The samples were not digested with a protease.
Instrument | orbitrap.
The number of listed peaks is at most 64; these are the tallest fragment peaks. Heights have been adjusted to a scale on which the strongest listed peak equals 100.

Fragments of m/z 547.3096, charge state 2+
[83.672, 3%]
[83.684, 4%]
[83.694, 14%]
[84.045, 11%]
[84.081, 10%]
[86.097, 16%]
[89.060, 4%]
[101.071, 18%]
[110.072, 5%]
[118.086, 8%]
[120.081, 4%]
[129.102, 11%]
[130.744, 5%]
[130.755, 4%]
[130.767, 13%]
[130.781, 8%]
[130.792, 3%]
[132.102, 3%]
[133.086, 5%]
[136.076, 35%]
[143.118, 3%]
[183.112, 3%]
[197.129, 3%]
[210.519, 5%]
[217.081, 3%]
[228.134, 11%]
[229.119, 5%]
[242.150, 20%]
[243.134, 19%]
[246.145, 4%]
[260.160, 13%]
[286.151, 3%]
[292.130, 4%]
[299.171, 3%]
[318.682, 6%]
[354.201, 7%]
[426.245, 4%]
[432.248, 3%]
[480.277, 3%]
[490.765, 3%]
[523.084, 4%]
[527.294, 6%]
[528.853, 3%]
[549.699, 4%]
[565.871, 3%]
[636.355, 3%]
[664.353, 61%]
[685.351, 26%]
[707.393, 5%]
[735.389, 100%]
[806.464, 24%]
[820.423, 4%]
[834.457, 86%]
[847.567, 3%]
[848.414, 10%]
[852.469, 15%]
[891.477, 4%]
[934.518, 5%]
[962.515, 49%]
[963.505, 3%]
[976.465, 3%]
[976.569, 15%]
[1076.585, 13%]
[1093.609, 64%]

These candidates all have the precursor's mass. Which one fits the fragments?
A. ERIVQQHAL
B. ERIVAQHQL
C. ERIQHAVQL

ERIQHAVQL (C).

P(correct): 98%
Explained peaks:
mz,ion
132.102,y1
260.160,y2
286.151,b2
527.294,b4
664.353,b5
735.389,b6
834.457,b7
962.515,b8
242.150,y2-H2O
243.134,y2-NH3
636.355,a5
707.393,a6
806.464,a7
934.518,a8
1093.609,prec
228.134,int. VQ
299.171,int. AVQ
84.045,imm E-H2O
86.097,imm L/I
101.071,imm Q
110.072,imm H